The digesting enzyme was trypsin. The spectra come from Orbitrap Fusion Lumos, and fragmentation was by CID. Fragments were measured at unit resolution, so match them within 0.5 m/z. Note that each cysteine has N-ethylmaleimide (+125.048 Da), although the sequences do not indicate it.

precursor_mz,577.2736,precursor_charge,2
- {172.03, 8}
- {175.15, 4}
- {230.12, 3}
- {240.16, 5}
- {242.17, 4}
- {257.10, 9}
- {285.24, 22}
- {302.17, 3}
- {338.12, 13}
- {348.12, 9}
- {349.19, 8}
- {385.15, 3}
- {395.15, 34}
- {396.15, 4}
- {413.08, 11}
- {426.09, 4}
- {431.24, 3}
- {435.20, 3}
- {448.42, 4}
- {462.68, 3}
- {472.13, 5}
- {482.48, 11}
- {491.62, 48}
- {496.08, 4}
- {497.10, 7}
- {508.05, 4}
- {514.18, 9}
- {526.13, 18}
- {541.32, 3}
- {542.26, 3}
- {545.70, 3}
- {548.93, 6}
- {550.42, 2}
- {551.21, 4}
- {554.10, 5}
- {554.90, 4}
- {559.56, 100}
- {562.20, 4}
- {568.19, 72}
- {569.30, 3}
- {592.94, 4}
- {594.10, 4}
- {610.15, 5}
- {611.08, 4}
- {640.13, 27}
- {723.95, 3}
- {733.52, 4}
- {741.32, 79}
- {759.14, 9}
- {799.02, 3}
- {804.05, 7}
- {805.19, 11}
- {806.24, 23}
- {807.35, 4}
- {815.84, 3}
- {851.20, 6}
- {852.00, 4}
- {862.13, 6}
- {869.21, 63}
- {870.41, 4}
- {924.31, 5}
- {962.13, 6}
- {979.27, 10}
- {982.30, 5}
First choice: GNIQTNMGYR (99%)
Modifications: none; Molecular formula: C47H76N16O16S; Calculated mass: 1152.5346 Da; Precursor neutral mass: 1152.533 Da; Order taken from the database: G1-N2
Explained peaks:
| m/z | ion |
|---|---|
| 172.03 | b2 |
| 175.15 | y1 |
| 257.10 | a3 |
| 285.24 | b3 |
| 338.12 | y2 |
| 385.15 | a4 |
| 395.15 | y3 |
| 413.08 | b4 |
| 491.62 | y8^2+ |
| 496.08 | b5-H2O |
| 497.10 | b5-NH3 |
| 508.05 | y4-H2O |
| 514.18 | b5 |
| 526.13 | y4 |
| 568.19 | p-H2O^2+ |
| 610.15 | b6-H2O |
| 640.13 | y5 |
| 741.32 | y6 |
| 759.14 | b7 |
| 851.20 | y7-H2O |
| 869.21 | y7 |
| 979.27 | b9 |
| 982.30 | y8 |